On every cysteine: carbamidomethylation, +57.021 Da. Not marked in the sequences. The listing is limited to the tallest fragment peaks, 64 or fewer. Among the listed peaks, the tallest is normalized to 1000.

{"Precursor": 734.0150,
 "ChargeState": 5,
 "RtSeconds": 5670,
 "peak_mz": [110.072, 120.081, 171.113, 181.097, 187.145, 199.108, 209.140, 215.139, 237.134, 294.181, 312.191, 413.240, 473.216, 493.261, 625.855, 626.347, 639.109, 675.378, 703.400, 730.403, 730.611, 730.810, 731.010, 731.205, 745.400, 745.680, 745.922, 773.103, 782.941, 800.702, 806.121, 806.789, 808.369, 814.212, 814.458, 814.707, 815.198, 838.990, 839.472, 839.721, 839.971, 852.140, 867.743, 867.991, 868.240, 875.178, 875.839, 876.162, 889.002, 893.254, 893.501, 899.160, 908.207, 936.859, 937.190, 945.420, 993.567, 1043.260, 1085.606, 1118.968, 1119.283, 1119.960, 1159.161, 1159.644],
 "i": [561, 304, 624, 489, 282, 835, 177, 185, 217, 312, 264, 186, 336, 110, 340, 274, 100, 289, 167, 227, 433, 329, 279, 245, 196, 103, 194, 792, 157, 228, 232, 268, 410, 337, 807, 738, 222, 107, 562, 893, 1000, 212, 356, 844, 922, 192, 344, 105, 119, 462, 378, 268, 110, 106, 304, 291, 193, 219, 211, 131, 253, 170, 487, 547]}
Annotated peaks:
199.108: b2
773.103: y22 3+
171.113: a2
110.072: immonium H
181.097: b2-H2O
1159.161: y22 2+
730.611: prec-NH3 5+
808.369: y8
625.855: b13 2+
473.216: y9 2+
730.810: prec-NH3 5+ isotope
294.181: b3-H2O
937.190: y27 3+ isotope
120.081: immonium F
945.420: y9
675.378: b14 2+
731.010: prec-NH3 5+ 2nd isotope
899.160: y26 3+
312.191: b3
731.205: prec-NH3 5+ 3rd isotope
806.121: y23 3+
730.403: prec-H2O 5+
745.400: b8
993.567: y29 3+
413.240: b4
1118.968: y33 3+
493.261: y5
936.859: y27 3+
Candidates:
- PTLTGAFGILAAHVPTLQVLRPGLVVVHAEDGTTSK [0.90]
Mods: none | Theoretical neutral mass: 3665.0305 Da | Intensity explained: 43% | Bonds covered: 12 of 35 | Protein match: ATP synthase F(1) complex subunit delta, mitochondrial (ATP5F1D, P30049) | Residues: 61-96 | Protein's organism: Homo sapiens | Residues the ladder does not order: P1-T2, G5-F7, A11-H13, P15-V27, A29-D31, G32-K36

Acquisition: In terms of species, the sample is from Homo sapiens. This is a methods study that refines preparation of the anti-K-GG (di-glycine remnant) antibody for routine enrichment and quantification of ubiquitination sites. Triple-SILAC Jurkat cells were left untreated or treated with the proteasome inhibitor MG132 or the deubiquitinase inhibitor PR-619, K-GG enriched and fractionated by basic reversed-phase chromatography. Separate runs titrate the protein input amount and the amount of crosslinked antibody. Experimental condition: strain: Jurkat; extract: K-GG peptide immunoprecipitation; method: SILAC triple labelling (light/medium/heavy), basic reversed-phase fractionation; fraction: basic reversed-phase fraction 8. Ions fragmented via HCD.